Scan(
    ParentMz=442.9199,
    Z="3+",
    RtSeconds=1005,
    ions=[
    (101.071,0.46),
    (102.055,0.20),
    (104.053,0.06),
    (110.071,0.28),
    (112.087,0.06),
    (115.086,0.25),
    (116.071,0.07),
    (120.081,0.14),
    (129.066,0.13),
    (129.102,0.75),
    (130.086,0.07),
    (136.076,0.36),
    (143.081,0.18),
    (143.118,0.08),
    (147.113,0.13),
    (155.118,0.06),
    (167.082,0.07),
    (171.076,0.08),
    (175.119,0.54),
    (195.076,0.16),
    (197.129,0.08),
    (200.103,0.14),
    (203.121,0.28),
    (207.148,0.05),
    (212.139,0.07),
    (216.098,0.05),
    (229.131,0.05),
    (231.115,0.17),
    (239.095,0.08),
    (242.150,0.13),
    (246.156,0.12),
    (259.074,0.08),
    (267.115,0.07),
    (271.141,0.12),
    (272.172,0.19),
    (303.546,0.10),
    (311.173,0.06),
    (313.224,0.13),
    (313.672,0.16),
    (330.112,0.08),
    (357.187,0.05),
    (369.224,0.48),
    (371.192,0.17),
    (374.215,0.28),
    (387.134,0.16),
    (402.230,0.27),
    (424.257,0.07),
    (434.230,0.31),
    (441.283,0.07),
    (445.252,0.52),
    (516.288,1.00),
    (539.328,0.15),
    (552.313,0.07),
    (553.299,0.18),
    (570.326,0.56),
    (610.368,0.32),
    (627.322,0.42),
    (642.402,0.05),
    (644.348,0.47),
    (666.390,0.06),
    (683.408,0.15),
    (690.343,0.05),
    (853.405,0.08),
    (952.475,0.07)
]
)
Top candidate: KALQELQAAQAR
Reliability: near certain, 99%
Mods: none; Molecular formula: C56H99N19O18; Backbone bonds with an ion: 9 of 11; Protein: KN motif and ankyrin repeat domain-containing protein 2 (KANK2, Q63ZY3); Position in protein: 298-309
Peak annotations: 101.071 immonium Q; 102.055 immonium E; 112.087 immonium R-NH3; 175.119 y1; 212.139 b4-H2O 2+; 229.131 y2-NH3; 246.156 y2; 271.141 int. QAA; 313.224 b3; 357.187 y3-NH3; 371.192 int. LQE; 374.215 y3; 424.257 b4-NH3; 441.283 b4; 445.252 y4; 516.288 y5; 552.313 b5-H2O; 553.299 b5-NH3; 570.326 b5; 627.322 y6-NH3; 644.348 y6; 666.390 b6-NH3; 683.408 b6

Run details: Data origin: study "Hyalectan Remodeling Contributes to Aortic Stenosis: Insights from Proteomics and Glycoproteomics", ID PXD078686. Sample source (organism): Homo sapiens. The sample: material: aortic valve leaflet; extract: 4 M guanidine hydrochloride extract (core matrisome), deglycosylated. Proteins were digested with trypsin. The instrument was Q Exactive HF, and the fragmentation method was HCD.